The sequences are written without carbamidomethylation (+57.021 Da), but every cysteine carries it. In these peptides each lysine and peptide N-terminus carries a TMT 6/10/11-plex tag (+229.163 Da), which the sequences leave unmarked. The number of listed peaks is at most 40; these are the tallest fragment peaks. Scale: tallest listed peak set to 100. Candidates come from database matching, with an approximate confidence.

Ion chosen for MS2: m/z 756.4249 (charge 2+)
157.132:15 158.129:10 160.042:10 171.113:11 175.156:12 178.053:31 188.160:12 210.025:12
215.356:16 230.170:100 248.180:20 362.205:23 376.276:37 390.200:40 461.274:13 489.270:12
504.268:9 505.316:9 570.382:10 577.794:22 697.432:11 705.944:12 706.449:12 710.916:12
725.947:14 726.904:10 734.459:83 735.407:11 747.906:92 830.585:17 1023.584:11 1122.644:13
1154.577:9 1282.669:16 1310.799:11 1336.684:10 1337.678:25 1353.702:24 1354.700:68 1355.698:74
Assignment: CVTNFREK
Match confidence: near certain
Modifications: only the fixed ones
Elemental formula: C60[13C]8H112N16[15N]2O18S
Calculated monoisotopic mass: 1510.8332 Da
Share of listed intensity explained: 37%
Backbone bonds with an ion: 4 of 7
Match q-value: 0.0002
Measured neutral mass: 1510.835 Da
Order taken from the database: T3-R6
Annotation: 230.17 intact tag | 362.21 a1 | 376.28 y1 | 390.20 b1 | 461.27 a2 | 489.27 b2 | 504.27 b6 2+ | 505.32 y2 | 747.91 parent-NH3 2+ | 1023.58 y6 | 1122.64 y7

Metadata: enzyme=trypsin.